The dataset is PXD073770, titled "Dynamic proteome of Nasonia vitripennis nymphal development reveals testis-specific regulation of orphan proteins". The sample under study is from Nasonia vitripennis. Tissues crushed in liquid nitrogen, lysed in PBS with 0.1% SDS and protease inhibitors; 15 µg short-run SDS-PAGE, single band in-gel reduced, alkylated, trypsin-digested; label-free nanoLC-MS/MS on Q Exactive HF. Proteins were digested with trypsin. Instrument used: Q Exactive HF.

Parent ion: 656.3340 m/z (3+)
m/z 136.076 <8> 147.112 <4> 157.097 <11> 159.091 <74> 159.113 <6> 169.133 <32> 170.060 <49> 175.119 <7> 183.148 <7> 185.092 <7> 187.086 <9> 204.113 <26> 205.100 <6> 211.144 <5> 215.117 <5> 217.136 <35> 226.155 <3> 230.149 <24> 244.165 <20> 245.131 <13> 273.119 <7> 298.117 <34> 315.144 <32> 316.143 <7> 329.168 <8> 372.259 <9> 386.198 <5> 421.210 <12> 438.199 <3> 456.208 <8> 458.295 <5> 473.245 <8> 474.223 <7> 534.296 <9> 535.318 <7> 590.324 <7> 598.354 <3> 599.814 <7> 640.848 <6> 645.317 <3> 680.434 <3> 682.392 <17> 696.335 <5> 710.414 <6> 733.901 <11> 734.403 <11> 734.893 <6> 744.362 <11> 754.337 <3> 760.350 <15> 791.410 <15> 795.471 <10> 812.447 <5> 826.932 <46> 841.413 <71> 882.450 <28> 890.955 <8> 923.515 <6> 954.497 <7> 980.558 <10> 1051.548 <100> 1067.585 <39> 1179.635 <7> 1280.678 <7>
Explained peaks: y1 at 175.119; y4 at 473.245; y6++ at 329.168; y7 at 744.362; y8 at 841.413; y8++ at 421.210; y9 at 954.497; y10 at 1051.548; y11 at 1179.635; y11++ at 590.324; y12 at 1280.678; y12++ at 640.848; y14++ at 733.901; y15++ at 791.410; y16++ at 826.932; y17++ at 890.955; b2 at 315.144; y17-NH3++ at 882.450; b2-NH3 at 298.117; internal PS-CO at 157.097; internal PL-CO at 183.148; internal PS at 185.092; internal PL at 211.144; internal KP at 226.155; internal TK at 230.149; W immonium at 159.091; y14++ isotope at 734.403
Best match: WQADSVTKPLPSPSPNSR
Estimated probability: 0.90
Mods: none
Backbone bonds with an ion: 13 of 17
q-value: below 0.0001
Observed mass: 1965.980 Da